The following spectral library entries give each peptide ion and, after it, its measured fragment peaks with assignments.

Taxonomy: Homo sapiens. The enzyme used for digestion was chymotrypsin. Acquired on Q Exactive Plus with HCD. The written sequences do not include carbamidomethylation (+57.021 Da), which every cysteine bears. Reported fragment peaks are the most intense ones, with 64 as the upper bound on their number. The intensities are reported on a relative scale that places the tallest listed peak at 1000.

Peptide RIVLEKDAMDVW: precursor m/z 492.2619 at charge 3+
104.05; 42 <M immonium> | 110.07; 158 | 120.08; 87 | 124.92; 38
126.20; 31 | 129.10; 120 | 129.43; 33 | 133.06; 51
136.08; 86 | 146.06; 102 | 159.09; 186 <W immonium> | 169.13; 49
182.08; 36 | 183.15; 33 | 188.05; 40 | 188.07; 1000
205.10; 310 <y1> | 281.97; 34 | 303.82; 31 | 321.13; 164
369.26; 67 <b3> | 427.76; 52 <b7++> | 427.93; 46 | 434.01; 40
445.54; 37 | 454.79; 31 | 463.28; 76 <b8++> | 471.78; 33
482.34; 66 <b4> | 490.30; 50 | 528.81; 47 | 586.31; 135 <b10++>
606.06; 37 | 611.38; 110 <b5> | 628.41; 63 | 646.32; 41
657.11; 35 | 667.81; 64 | 724.34; 38 | 739.48; 46 <b6>
854.50; 71 <b7> | 912.32; 36 | 913.48; 40 | 1292.34; 34
1292.70; 43
Confidence in the match: very high, 99%

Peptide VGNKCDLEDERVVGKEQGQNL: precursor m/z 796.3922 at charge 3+
101.07; 71 <Q immonium> | 129.10; 428 <a2> | 157.10; 114 <b2> | 186.09; 80 <int. QG>
210.03; 104 | 226.12; 233 | 229.12; 123 <y2-NH3> | 243.15; 174 <a3>
246.14; 204 <y2> | 263.11; 82 | 271.14; 196 <b3> | 283.14; 157
300.17; 68 <int. GNK> | 382.21; 104 <b4-NH3> | 399.23; 115 <b4> | 559.27; 169 <b5>
613.32; 84 | 614.34; 89 <y11++> | 622.32; 75 | 658.80; 76 <b11++>
659.30; 90 <b11++ 13C> | 669.86; 71 <y12-H2O++> | 670.35; 159 <y12-NH3++> | 674.29; 144 <b6>
677.66; 94 | 678.86; 1000 <y12++> | 694.34; 66 | 706.35; 142 <y18+++>
708.33; 150 <b12++> | 709.00; 87 | 714.68; 99 | 736.38; 83 <y13++>
741.34; 64 | 744.36; 206 <y19+++> | 747.02; 134 | 752.69; 188
753.02; 392 | 757.70; 83 | 757.87; 290 <b13++> | 763.37; 311 <y20+++>
775.71; 64 | 779.36; 84 | 781.39; 131 | 784.72; 84
785.04; 153 | 790.39; 178 <parent-H2O+++> | 790.72; 627 <parent-NH3+++> | 800.89; 75 <y14++>
850.42; 108 <b15++> | 857.44; 178 <y15++> | 873.44; 139 <y8> | 906.44; 136 <b16-NH3++>
914.95; 283 <b16++> | 916.43; 74 <b8> | 929.92; 68 | 972.50; 65 <y9>
978.98; 96 <b17++> | 986.46; 136 <y17-NH3++> | 994.97; 522 <y17++> | 1007.98; 63
1031.44; 430 <b9> | 1059.02; 118 <y18++> | 1071.52; 100 <b19++> | 1116.51; 100
Confidence in the match: very high, 99%

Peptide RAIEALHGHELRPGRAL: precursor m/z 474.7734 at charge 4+
102.06; 51 <E immonium> | 110.07; 754 <H immonium> | 120.08; 99 | 129.10; 129
132.10; 60 <y1> | 166.09; 94 | 167.09; 38 <int. HG-CO> | 195.09; 109 <int. HG>
210.03; 38 | 247.11; 120 | 248.11; 124 | 257.16; 37 <y5++>
324.13; 34 <int. GHE> | 335.21; 133 <y6++> | 341.23; 47 <b3> | 342.68; 34
369.21; 38 <y10+++> | 377.20; 107 | 382.23; 36 | 391.75; 531 <y7++>
396.23; 86 <b7++> | 414.90; 475 <y11+++> | 424.74; 63 <b8++> | 446.50; 355
446.75; 334 | 456.28; 49 <y8++> | 460.01; 34 | 461.93; 39 <b12+++>
468.58; 84 | 468.91; 85 | 470.27; 328 <b4> | 470.52; 78 <parent-NH3++++>
470.77; 68 <parent-NH3++++ 13C> | 479.27; 100 | 493.27; 64 <b9++> | 496.77; 184
497.25; 69 | 497.27; 67 | 497.73; 36 | 513.32; 266 <y5>
524.28; 34 <b5-NH3> | 524.80; 198 <y9++> | 541.31; 452 <b5> | 543.79; 47
544.80; 64 <y10-NH3++> | 546.78; 33 | 553.32; 1000 <y10++> | 557.79; 157 <b10++>
565.30; 95 | 576.78; 55 | 613.33; 84 <y11-NH3++> | 621.85; 539 <y11++>
626.31; 35 | 626.40; 260 <a6> | 627.41; 56 | 654.39; 575 <b6>
661.83; 46 | 678.39; 53 <y12++> | 684.34; 78 | 705.40; 34
783.41; 64 | 791.46; 40 <b7> | 835.38; 59 | 848.48; 35
Confidence in the match: very high, 99%